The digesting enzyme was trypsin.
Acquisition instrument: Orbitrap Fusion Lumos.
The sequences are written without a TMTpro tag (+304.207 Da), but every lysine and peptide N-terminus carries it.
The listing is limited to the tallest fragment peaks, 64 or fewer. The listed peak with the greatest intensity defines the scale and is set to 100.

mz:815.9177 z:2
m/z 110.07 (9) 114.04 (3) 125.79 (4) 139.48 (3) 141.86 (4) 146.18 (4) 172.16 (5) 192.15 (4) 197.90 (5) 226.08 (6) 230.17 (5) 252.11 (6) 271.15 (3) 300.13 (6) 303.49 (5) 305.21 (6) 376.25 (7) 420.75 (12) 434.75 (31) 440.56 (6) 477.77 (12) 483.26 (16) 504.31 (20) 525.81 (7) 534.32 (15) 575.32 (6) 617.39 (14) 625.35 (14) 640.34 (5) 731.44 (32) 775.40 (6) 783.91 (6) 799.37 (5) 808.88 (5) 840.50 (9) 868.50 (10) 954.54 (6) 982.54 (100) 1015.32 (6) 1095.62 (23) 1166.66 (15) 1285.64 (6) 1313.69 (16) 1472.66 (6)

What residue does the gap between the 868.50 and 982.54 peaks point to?
gap=114.04; residue=asparagine (N); residue mass=114.04

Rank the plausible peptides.
AQINHNIAM(+15.99)QNG
Confidence: almost certain
Close rivals: none

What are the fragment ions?
110.07 imm(H)
252.11 int NH
300.13 y3-H2O
305.21 intact tag
376.25 b1
483.26 b6-NH3(2+)
504.31 b2
575.32 b8-NH3(2+)
617.39 b3
731.44 b4
783.91 prec-CH4SO(2+)
840.50 a5
868.50 b5
982.54 b6
1095.62 b7
1166.66 b8
1313.69 b9

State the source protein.
Myozenin-2 (Myoz2, Q9JJW5), residues 79 to 90.

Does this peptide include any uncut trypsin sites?
Missed cleavages: none.